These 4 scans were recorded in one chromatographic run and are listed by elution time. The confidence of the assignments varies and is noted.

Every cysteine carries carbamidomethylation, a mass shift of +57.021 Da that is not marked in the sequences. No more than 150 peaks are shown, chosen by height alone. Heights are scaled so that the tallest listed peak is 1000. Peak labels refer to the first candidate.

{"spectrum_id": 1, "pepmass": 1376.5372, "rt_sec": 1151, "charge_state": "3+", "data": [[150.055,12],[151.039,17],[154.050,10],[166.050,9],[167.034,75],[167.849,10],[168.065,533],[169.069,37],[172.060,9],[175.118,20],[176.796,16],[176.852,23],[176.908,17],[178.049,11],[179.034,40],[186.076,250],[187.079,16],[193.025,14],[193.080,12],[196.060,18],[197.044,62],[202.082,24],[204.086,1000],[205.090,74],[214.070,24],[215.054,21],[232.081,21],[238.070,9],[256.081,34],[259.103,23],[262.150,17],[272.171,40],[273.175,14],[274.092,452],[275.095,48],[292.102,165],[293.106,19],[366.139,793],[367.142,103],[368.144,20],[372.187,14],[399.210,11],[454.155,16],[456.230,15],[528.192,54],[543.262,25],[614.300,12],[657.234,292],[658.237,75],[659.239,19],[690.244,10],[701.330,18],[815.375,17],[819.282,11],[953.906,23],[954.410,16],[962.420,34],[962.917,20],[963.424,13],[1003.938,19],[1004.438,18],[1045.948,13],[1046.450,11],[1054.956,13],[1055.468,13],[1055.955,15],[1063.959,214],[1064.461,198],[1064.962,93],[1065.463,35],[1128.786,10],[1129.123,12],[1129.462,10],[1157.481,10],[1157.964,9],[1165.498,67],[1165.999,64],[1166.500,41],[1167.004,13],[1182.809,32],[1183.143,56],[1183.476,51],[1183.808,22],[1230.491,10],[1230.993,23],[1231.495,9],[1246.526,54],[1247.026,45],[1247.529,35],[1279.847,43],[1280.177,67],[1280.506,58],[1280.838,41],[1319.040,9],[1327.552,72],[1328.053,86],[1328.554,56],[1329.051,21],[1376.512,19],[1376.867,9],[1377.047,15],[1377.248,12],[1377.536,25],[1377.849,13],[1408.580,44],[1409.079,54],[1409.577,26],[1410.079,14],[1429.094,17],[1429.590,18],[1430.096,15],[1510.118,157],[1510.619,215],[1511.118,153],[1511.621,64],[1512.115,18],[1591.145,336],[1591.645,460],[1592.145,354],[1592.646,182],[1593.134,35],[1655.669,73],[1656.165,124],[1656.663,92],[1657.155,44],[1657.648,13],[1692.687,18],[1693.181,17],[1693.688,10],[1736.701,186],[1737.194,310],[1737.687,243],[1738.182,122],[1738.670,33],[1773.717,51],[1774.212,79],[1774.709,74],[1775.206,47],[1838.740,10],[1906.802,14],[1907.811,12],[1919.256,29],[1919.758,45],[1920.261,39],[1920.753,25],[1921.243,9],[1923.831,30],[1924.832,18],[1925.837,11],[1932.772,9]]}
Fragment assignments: no assignments
Proposed peptide: none found

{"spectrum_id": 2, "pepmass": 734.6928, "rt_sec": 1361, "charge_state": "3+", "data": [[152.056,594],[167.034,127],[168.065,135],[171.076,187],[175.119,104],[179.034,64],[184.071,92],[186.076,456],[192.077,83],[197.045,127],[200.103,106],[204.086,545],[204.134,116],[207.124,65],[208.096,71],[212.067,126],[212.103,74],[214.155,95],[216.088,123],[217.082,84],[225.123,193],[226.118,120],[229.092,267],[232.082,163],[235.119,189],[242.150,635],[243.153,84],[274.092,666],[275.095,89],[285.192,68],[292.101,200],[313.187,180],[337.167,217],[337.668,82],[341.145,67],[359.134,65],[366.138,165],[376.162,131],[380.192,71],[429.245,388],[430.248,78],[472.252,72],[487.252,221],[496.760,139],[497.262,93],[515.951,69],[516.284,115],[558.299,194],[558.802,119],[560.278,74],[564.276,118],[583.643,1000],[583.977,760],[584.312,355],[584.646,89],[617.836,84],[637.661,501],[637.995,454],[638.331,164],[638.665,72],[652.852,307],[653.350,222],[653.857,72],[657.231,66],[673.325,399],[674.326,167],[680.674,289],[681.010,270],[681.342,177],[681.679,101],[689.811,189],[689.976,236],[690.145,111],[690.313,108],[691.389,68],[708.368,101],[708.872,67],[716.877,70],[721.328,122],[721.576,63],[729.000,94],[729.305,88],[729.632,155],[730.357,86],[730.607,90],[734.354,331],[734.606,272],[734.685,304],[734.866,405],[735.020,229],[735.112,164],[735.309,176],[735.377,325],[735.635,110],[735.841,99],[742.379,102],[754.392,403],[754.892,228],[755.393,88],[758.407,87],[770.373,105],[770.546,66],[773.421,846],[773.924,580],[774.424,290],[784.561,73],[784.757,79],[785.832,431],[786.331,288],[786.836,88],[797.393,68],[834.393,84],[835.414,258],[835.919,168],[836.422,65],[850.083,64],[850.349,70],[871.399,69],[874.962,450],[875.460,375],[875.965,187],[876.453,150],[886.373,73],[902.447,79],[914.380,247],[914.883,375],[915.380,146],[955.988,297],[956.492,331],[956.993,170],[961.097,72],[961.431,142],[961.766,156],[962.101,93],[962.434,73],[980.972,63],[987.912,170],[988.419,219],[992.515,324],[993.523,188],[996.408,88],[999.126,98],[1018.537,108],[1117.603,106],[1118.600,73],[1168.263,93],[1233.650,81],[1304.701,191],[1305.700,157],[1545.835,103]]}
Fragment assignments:
- 204.134: y2
- 429.245: y4
- 758.407: y7
- 992.515: y9
- 496.760: y9(2+)
- 1233.650: y12
- 1304.701: y13
- 652.852: y13(2+)
- 716.877: y14(2+)
- 242.150: b2
- 313.187: b3
- 1018.537: b10
- 1117.603: b11
- 708.368: y14-NH3(2+)
- 225.123: b2-NH3
- 214.155: a2
- 285.192: a3
- 168.065: oxonium HexNAc-2H2O
- 186.076: oxonium HexNAc-H2O
- 204.086: oxonium HexNAc
- 274.092: oxonium NeuAc-H2O
- 292.101: oxonium NeuAc
- 366.138: oxonium HexHexNAc
- 515.951: Y0(3+)
- 583.643: Y1(3+)
- 657.231: oxonium HexHexNAcNeuAc
- 773.421: Y0(2+)
- 874.962: Y1(2+)
- 1545.835: Y0
- 200.103: internal QA
- 207.124: internal PH-CO
- 226.118: internal PQ
- 235.119: internal PH
- 564.276: internal PHTEV
- 243.153: b2 iso1
- 275.095: oxonium NeuAc-H2O iso1
- 430.248: y4 iso1
- 497.262: y9(2+) iso1
- 516.284: Y0(3+) iso1
- 583.977: Y1(3+) iso1
- 584.312: Y1(3+) iso2
- 584.646: Y1(3+) iso3
- 653.350: y13(2+) iso1
- 653.857: y13(2+) iso2
- 708.872: y14-NH3(2+) iso1
- 773.924: Y0(2+) iso1
- 774.424: Y0(2+) iso2
- 875.460: Y1(2+) iso1
- 875.965: Y1(2+) iso2
- 993.523: y9 iso1
- 1118.600: b11 iso1
- 1305.700: y13 iso1
Proposed peptide: LQAAGLPHT[+656.2276]EVPQGK [90%]
Calculated mass: 2201.0587 Da
Precursor mass error: -1.0 ppm
Backbone bonds with an ion: 8 of 14

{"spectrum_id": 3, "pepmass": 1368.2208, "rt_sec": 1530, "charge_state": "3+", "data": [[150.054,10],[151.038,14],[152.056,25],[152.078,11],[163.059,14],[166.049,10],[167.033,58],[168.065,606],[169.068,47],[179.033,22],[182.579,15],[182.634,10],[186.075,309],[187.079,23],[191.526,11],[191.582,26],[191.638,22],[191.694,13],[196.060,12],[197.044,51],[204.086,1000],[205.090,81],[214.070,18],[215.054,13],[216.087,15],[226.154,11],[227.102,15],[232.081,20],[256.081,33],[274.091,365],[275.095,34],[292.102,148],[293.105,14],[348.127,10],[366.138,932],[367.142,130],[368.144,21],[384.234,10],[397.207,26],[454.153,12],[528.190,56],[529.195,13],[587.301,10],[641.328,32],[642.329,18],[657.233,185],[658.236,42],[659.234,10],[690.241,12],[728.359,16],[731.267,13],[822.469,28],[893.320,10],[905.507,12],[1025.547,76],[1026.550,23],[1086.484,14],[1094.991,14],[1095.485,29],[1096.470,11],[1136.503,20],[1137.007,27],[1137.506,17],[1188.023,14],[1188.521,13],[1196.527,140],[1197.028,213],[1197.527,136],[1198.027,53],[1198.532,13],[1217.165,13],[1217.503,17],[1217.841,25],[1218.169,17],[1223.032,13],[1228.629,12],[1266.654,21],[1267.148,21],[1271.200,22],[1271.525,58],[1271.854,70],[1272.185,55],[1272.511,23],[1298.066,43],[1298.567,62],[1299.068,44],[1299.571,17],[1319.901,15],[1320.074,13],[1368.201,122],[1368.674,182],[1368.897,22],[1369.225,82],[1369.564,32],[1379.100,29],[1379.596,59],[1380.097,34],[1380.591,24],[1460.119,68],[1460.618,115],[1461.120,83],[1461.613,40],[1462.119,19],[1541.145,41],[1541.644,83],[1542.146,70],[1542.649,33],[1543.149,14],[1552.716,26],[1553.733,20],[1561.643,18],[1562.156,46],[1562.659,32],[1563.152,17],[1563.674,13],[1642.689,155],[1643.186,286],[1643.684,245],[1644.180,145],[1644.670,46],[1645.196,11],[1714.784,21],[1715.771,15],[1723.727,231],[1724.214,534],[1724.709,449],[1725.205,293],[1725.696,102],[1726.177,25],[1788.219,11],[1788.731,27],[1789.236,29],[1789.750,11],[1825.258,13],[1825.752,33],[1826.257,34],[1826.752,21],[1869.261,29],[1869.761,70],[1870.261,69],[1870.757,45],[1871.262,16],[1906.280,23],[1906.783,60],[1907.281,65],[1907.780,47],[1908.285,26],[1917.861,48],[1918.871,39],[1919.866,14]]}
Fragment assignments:
- 397.207: y3
- 728.359: y6
- 641.328: b5
- 1086.484: b9
- 168.065: oxonium HexNAc-2H2O
- 186.075: oxonium HexNAc-H2O
- 204.086: oxonium HexNAc
- 274.091: oxonium NeuAc-H2O
- 292.102: oxonium NeuAc
- 366.138: oxonium HexHexNAc
- 528.190: oxonium Hex2HexNAc
- 657.233: oxonium HexHexNAcNeuAc
- 1094.991: Y0(2+)
- 1196.527: Y1(2+)
- 1298.066: Y2(2+)
- 1379.100: Y3(2+)
- 1460.119: Y4(2+)
- 1541.145: Y5(2+)
- 169.068: oxonium HexNAc-2H2O iso1
- 187.079: oxonium HexNAc-H2O iso1
- 205.090: oxonium HexNAc iso1
- 275.095: oxonium NeuAc-H2O iso1
- 293.105: oxonium NeuAc iso1
- 367.142: oxonium HexHexNAc iso1
- 368.144: oxonium HexHexNAc iso2
- 529.195: oxonium Hex2HexNAc iso1
- 642.329: b5 iso1
- 658.236: oxonium HexHexNAcNeuAc iso1
- 659.234: oxonium HexHexNAcNeuAc iso2
- 1095.485: Y0(2+) iso1
- 1197.028: Y1(2+) iso1
- 1197.527: Y1(2+) iso2
- 1198.027: Y1(2+) iso3
- 1298.567: Y2(2+) iso1
- 1299.068: Y2(2+) iso2
- 1299.571: Y2(2+) iso3
- 1379.596: Y3(2+) iso1
- 1380.097: Y3(2+) iso2
- 1380.591: Y3(2+) iso3
- 1460.618: Y4(2+) iso1
- 1461.120: Y4(2+) iso2
- 1461.613: Y4(2+) iso3
- 1541.644: Y5(2+) iso1
- 1542.146: Y5(2+) iso2
- 1542.649: Y5(2+) iso3
Proposed peptide: LRNPCTSEQN[+1913.6770]CTSPFSYK [90%]
Calculated mass: 4101.6448 Da
Precursor mass error: -1.0 ppm
Backbone bonds with an ion: 4 of 17

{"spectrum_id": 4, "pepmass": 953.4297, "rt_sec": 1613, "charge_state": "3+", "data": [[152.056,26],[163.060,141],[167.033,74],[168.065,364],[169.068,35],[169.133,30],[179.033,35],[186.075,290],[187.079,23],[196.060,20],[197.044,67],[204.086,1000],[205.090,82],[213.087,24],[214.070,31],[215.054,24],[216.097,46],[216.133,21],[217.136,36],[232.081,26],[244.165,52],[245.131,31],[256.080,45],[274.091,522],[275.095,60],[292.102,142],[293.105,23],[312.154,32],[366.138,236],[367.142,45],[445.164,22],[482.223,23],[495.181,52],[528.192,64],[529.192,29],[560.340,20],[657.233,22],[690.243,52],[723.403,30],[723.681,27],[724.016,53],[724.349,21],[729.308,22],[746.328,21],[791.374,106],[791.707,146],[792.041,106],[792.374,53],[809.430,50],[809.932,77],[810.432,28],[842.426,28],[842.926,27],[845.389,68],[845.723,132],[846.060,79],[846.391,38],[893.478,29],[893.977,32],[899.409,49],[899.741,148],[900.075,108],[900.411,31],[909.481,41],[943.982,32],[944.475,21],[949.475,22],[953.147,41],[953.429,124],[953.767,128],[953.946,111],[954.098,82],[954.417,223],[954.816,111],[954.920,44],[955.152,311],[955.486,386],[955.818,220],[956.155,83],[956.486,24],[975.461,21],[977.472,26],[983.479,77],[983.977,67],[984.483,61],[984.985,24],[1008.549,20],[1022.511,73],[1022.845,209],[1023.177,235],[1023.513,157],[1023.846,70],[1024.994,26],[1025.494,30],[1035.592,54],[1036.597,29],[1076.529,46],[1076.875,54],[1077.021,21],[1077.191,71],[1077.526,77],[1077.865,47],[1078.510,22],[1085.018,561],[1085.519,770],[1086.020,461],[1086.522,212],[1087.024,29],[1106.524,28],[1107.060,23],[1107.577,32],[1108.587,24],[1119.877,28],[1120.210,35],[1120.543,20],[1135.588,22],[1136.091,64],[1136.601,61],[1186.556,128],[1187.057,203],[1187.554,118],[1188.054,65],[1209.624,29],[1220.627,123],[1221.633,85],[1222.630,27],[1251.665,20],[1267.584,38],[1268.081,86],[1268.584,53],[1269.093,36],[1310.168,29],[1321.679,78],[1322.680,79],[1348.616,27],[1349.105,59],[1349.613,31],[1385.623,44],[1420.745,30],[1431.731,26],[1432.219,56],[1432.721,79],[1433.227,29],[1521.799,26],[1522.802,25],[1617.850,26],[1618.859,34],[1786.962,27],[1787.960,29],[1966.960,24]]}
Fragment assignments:
- 244.165: y2
- 560.340: y5
- 723.403: y6
- 909.481: y7
- 1008.549: y8
- 1220.627: y10
- 1321.679: y11
- 1420.745: y12
- 1521.799: y13
- 216.097: b2
- 445.164: b4
- 746.328: b7
- 729.308: b7-NH3
- 168.065: oxonium HexNAc-2H2O
- 186.075: oxonium HexNAc-H2O
- 204.086: oxonium HexNAc
- 366.138: oxonium HexHexNAc
- 528.192: oxonium Hex2HexNAc
- 723.681: Y1(3+)
- 791.374: Y2(3+)
- 845.389: Y3(3+)
- 899.409: Y4(3+)
- 983.479: Y0(2+)
- 1085.018: Y1(2+)
- 1186.556: Y2(2+)
- 1267.584: Y3(2+)
- 1348.616: Y4(2+)
- 953.429: prec(3+)
- 213.087: internal PD
- 216.133: internal SK
- 312.154: internal PDV
- 169.068: oxonium HexNAc-2H2O iso1
- 187.079: oxonium HexNAc-H2O iso1
- 205.090: oxonium HexNAc iso1
- 367.142: oxonium HexHexNAc iso1
- 529.192: oxonium Hex2HexNAc iso1
- 724.016: Y1(3+) iso1
- 724.349: Y1(3+) iso2
- 791.707: Y2(3+) iso1
- 792.041: Y2(3+) iso2
- 792.374: Y2(3+) iso3
- 845.723: Y3(3+) iso1
- 846.060: Y3(3+) iso2
- 846.391: Y3(3+) iso3
- 899.741: Y4(3+) iso1
- 900.075: Y4(3+) iso2
- 900.411: Y4(3+) iso3
- 953.767: prec(3+) iso1
- 954.098: prec(3+) iso2
- 983.977: Y0(2+) iso1
- 984.483: Y0(2+) iso2
- 984.985: Y0(2+) iso3
- 1085.519: Y1(2+) iso1
- 1086.020: Y1(2+) iso2
- 1086.522: Y1(2+) iso3
- 1187.057: Y2(2+) iso1
- 1187.554: Y2(2+) iso2
- 1188.054: Y2(2+) iso3
- 1221.633: y10 iso1
- 1222.630: y10 iso2
- 1268.081: Y3(2+) iso1
- 1268.584: Y3(2+) iso2
- 1269.093: Y3(2+) iso3
- 1322.680: y11 iso1
- 1522.802: y13 iso1
Proposed peptide: SQNDTVTPDVWYTSKPK carrying about 892 Da of N-glycan of unsettled composition [90%]

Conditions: Proteolysis: trypsin. Method used for fragmentation: HCD.